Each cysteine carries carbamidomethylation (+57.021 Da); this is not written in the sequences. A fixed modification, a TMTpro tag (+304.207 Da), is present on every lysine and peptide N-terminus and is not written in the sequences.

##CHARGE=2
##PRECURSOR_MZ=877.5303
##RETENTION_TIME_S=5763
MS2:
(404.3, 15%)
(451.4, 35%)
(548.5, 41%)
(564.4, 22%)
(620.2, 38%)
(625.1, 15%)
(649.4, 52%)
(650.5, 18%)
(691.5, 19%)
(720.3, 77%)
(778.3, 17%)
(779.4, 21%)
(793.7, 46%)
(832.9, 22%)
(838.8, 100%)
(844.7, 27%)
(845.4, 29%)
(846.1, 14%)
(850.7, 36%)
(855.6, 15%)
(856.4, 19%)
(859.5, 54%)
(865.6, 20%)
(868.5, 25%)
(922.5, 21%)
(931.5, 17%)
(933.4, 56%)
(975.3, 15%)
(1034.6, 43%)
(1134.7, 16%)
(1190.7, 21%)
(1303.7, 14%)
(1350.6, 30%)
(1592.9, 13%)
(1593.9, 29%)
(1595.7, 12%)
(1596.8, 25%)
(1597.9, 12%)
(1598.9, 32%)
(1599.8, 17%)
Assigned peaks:
451.4 y_1
564.4 y_2
720.3 y_4
922.5 y_6
1134.7 y_8
620.2 b_3
1034.6 b_7
1190.7 b_9
1303.7 b_10
691.5 a_4
868.5 p-18^2
Peptide call: SLDVLSDGVLK
Estimated probability: 0.99
Calculated mass: 1753.0482 Da
Precursor error: -1.3 ppm
Explained intensity: 29%
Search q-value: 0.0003
Observed mass: 1753.046 Da
Residues the ladder does not order: S1-D3, V4-L5, S6-D7, G8-V9

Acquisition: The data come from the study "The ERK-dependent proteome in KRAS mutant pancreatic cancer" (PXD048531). Organism: Homo sapiens. Urea lysis, reduction/alkylation, LysC/trypsin digestion, TMTpro 16-plex labelling, high-pH RP fractionation (24 proteome fractions; Fe-NTA then TiO2 phosphoenrichment), nanoLC C18 120 min on Orbitrap Fusion Lumos, SPS-MS3 for proteome, HCD MS2 for phosphoproteome. Recorded for this sample: material: cultured cells; health: pancreatic ductal adenocarcinoma (KRAS mutant); extract: total peptides (global proteome); multiplexed conditions: SCH772984 1 uM vs vehicle (DMSO), 1 h and 24 h; fraction: 8. Cleaved with trypsin. Spectra from Orbitrap Fusion Lumos, fragmentation method CID. Fragment tolerance: 0.5 m/z.